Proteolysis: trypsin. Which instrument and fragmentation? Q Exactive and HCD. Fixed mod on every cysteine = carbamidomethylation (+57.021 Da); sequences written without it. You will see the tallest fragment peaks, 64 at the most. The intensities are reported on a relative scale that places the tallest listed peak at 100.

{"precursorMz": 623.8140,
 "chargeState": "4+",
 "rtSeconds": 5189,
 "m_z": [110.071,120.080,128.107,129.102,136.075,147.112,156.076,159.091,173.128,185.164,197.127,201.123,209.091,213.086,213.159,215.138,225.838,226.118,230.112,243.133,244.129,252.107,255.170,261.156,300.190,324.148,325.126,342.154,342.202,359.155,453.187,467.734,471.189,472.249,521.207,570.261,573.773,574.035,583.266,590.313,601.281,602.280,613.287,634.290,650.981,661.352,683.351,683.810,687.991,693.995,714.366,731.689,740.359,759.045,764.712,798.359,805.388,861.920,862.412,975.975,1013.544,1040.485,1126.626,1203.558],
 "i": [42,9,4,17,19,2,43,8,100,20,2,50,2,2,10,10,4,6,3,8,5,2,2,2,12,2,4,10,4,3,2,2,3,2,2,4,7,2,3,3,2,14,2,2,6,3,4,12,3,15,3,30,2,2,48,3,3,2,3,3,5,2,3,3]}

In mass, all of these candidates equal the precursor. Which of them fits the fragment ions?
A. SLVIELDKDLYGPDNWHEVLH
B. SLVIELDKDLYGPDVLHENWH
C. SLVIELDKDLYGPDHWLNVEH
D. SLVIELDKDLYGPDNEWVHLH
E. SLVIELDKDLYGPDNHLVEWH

The answer is SLVIELDKDLYGPDNHLVEWH, option E. The b and y ion matches total 19 for A, 20 for B, 19 for C, 19 for D and 22 for E.

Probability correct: 99%
Peak annotations: 110.07 = Imm-H | 136.08 = Imm-Y | 156.08 = y1+ | 159.09 = Imm-W | 173.13 = a2+ | 185.16 = internal LV-CO | 201.12 = b2+ | 213.09 = internal PD | 213.16 = internal LV | 215.14 = internal IE-CO | 243.13 = internal IE | 244.13 = internal DK | 252.11 = internal NH | 300.19 = b3+ | 342.15 = y2+ | 342.20 = internal VIE | 359.16 = internal DKD | 453.19 = y3-H2O+ | 467.73 = y7++ | 570.26 = y4+ | 573.77 = y9++ | 602.28 = y10++ | 613.29 = y15+++ | 650.98 = y16+++ | 683.35 = y5+ | 683.81 = y11++ | 694.00 = y17+++ | 731.69 = y18+++ | 740.36 = y12++ | 764.71 = y19+++ | 861.92 = y14++ | 975.98 = y16++ | 1013.54 = b9+ | 1040.49 = y17++ | 1126.63 = b10+ | 1203.56 = y10+